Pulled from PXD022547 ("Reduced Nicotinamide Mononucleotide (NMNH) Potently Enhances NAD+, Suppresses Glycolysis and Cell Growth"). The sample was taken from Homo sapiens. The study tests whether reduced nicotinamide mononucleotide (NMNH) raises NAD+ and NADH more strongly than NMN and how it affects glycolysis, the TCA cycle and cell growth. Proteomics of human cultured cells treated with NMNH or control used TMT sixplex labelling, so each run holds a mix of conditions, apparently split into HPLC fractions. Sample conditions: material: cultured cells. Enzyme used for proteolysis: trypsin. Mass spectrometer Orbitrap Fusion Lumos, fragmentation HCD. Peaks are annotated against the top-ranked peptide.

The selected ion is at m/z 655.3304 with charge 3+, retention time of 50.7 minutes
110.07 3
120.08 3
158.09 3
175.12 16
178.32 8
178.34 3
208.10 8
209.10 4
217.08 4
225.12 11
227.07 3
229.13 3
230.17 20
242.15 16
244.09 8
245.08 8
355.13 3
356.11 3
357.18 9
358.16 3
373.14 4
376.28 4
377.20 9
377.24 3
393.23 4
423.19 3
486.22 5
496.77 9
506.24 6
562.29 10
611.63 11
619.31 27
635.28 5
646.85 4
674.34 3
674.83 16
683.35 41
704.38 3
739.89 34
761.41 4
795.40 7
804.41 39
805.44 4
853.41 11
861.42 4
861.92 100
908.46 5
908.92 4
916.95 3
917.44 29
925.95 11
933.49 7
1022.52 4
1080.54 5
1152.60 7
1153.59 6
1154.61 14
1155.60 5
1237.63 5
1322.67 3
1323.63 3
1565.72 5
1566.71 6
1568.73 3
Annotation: y1 at 175.12, y3 at 377.20, y4 at 506.24, y5 at 635.28, y6^2 at 496.77, y7^2 at 562.29, y8 at 1237.63, y8^2 at 619.31, y9^2 at 683.35, y10^2 at 739.89, y11^2 at 804.41, y12^2 at 861.92, y13^2 at 925.95, b2 at 242.15, b3 at 357.18, b4 at 486.22, y1-NH3 at 158.09, y2-NH3 at 229.13, y9-H2O^2 at 674.34, y9-NH3^2 at 674.83, y11-H2O^2 at 795.40, y12-NH3^2 at 853.41, y13-H2O^2 at 916.95, y13-NH3^2 at 917.44, b2-NH3 at 225.12, DE-CO internal at 217.08, DE-H2O internal at 227.07, QD internal at 244.09, DE internal at 245.08, QDE-H2O internal at 355.13, DEI internal at 358.16, QDE internal at 373.14, cleaved tag at 230.17
Assignment: LQDEIQNMK[+229.1629]EEMAR
How sure: near certain
Elemental formula: C78[13C]4H139N22[15N]O28S2
Calculated mass: 1962.9706 Da
Error: -0.6 ppm
Explained intensity: 76%
Backbone bonds with an ion: 12 of 13
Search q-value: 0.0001
Taxon: Homo sapiens
Observed mass: 1962.969 Da
Stretches of unproven order: M12-A13